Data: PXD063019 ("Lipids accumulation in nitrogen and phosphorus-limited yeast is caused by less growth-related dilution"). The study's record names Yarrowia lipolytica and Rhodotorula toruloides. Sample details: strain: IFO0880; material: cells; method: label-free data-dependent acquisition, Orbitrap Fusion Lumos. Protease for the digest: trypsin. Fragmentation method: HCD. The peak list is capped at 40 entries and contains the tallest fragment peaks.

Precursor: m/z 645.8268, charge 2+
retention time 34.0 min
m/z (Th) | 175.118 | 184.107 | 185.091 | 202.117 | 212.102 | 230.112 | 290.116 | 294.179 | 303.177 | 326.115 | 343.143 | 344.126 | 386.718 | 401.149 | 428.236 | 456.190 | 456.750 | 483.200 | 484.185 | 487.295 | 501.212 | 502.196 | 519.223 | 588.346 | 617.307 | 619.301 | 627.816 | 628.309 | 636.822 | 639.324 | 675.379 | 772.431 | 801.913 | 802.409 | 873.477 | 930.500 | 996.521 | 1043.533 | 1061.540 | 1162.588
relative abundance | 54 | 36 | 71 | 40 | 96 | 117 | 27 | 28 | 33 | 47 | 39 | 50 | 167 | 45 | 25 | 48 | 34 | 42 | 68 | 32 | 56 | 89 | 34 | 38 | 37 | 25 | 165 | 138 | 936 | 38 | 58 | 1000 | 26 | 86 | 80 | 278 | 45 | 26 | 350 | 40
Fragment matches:
175.118  y1
303.177  y2
487.295  y4
588.346  y5
675.379  y6
772.431  y7
386.718  y7^2
873.477  y8
930.500  y9
1061.540  y10
1162.588  y11
230.112  b2
519.223  b5
428.236  y8-H2O^2
456.750  y9-H2O^2
1043.533  y10-H2O
212.102  b2-H2O
343.143  b3-H2O
344.126  b3-NH3
401.149  b4-NH3
501.212  b5-H2O
502.196  b5-NH3
202.117  a2
636.822  prec-H2O^2
185.091  internal-PS
290.116  internal-TMG
Candidates:
  QTMGTPSTALQR (near certain, 99%)
Theoretical neutral mass: 1289.6398 Da; Precursor error: -0.6 ppm; Intensity explained: 82%; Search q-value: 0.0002; Measured neutral mass: 1289.639 Da; Order not fixed by the main ion series: A9-L10